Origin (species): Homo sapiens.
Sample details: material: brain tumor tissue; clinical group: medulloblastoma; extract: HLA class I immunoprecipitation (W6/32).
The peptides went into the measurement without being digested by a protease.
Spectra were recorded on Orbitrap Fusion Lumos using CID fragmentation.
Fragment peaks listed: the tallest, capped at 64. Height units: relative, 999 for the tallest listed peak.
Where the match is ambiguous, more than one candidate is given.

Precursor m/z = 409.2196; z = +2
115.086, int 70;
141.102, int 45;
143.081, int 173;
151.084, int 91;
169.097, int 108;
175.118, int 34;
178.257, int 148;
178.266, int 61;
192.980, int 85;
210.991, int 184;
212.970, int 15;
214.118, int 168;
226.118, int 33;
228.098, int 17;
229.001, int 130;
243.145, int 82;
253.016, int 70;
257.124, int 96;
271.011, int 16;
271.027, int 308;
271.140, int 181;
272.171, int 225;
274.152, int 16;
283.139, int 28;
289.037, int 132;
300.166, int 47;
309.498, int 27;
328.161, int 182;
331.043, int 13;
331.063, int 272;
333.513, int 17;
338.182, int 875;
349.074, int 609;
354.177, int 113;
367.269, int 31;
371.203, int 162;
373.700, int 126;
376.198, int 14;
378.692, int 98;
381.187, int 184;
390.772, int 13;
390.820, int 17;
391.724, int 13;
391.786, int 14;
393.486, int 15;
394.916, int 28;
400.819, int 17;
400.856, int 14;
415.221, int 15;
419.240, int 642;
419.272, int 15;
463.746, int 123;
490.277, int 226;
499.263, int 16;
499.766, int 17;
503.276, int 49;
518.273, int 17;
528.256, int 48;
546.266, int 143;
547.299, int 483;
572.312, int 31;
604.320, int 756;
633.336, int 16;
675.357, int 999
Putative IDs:
1. AAAGGAFPR: high
Calculated monoisotopic mass: 816.4242 Da | Precursor mass error: +0.5 ppm | Intensity explained: 64% | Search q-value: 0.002 | From protein: Sortilin (SORT1, Q99523) | Location: 63-71 | Protein's organism: Homo sapiens | Observed mass: 816.425 Da
Matched peaks: 115.086 (a2) | 143.081 (b2) | 175.118 (y1) | 214.118 (b3) | 243.145 (a4) | 257.124 (internal-AAGG) | 271.140 (b4) | 272.171 (y2) | 274.152 (y5^2+) | 300.166 (a5) | 328.161 (b5) | 338.182 (y7^2+) | 373.700 (y8^2+) | 381.187 (b6-H2O) | 419.240 (y3) | 490.277 (y4) | 518.273 (a7) | 528.256 (b7-H2O) | 546.266 (b7) | 547.299 (y5) | 604.320 (y6) | 675.357 (y7)